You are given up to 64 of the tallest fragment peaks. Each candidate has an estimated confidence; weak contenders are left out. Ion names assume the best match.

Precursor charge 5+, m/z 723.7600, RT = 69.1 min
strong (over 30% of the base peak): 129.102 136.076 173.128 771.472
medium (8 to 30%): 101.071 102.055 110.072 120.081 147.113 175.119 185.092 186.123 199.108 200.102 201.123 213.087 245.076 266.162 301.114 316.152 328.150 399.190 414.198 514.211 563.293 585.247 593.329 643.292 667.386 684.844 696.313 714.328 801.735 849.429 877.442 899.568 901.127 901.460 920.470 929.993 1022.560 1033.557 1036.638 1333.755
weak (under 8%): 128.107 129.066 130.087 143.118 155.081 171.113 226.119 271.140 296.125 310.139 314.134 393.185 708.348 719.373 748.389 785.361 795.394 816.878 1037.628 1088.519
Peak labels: 175.119 is y1, 771.472 is y7, 899.568 is y8, 1036.638 is y9, 1333.755 is y12, 667.386 is y12^2, 929.993 is y17^2, 1022.560 is y19^2, 801.735 is y22^3, 877.442 is y25^3, 901.127 is y26^3, 201.123 is b2, 316.152 is b3, 643.292 is b6, 714.328 is b7, 785.361 is b8, 696.313 is b7-18, 173.128 is a2, 129.066 is internal-AG, 143.118 is internal-GL-28, 155.081 is internal-GP, 171.113 is internal-GL, 185.092 is internal-PS, 186.123 is internal-GK, 199.108 is internal-PT, 200.102 is internal-AQ, 213.087 is internal-DP, 245.076 is internal-DE, 266.162 is internal-HK, 271.140 is internal-AAQ, 296.125 is internal-DPT-18, 310.139 is internal-PTE-18, 314.134 is internal-DPT, 328.150 is internal-PTE, 399.190 is internal-PTEA, 563.293 is internal-PAEHK, 101.071 is imm Q, 102.055 is imm E, 110.072 is imm H, 901.460 is y26^3 13C
Possible peptides:
* TVDPTEAAQAGGLDEDGKGPEQNPAEHKPSVIVTR at M+1 [0.85]
Chemical formula: C152H245N45O57
Monoisotopic mass: 3612.7656 Da
Explained intensity: 69%
Taxon: Homo sapiens
Neutral mass: 3613.764 Da (M+1 peak)
Order not fixed by the main ion series: T1-V2, P4-E6, G11-L13, D14-D16, G17-K18, G19-N23, P24-E26, P29-T34

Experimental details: Sample origin: Homo sapiens. The sample: material: peripheral blood mononuclear cells; treatment: inflammatory stimulation plus dexamethasone; extract: nuclear proteins; method: Q Exactive LC-MS/MS. Digestion enzyme: trypsin. Fragmentation type: HCD.